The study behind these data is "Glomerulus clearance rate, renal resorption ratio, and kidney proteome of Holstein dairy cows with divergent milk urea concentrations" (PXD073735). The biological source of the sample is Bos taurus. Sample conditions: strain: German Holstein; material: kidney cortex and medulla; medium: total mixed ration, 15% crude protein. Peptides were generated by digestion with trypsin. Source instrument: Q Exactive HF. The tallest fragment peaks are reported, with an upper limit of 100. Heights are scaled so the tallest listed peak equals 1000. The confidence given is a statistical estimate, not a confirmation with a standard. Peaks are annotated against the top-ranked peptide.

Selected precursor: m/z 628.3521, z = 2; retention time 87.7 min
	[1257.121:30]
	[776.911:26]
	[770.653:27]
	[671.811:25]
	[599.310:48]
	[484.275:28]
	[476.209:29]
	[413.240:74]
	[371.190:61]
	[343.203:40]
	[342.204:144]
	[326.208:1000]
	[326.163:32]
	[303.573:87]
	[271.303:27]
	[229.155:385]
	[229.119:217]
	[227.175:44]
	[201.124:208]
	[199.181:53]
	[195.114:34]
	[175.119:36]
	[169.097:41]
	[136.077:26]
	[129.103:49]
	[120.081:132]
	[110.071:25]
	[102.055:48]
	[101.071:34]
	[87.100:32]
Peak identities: {"229.155": "y2+", "326.208": "y3+", "229.119": "b2+", "342.204": "b3+", "413.240": "b4+", "484.275": "b5+", "599.310": "b6+", "201.124": "a2+", "169.097": "internal-AP", "195.114": "internal-PP", "199.181": "internal-LL-CO", "227.175": "internal-LL", "120.081": "imm F"}
Proposed sequence: DLLAADIFAPPI
Probability correct: 0.99
Mods: none; Molecular formula: C60H94N12O17; Calculated monoisotopic mass: 1254.6860 Da; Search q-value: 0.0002; Observed mass: 1254.690 Da; Cleavage: one end was not made by the enzyme; Order taken from the database: D1-L2, I7-A9, P11-I12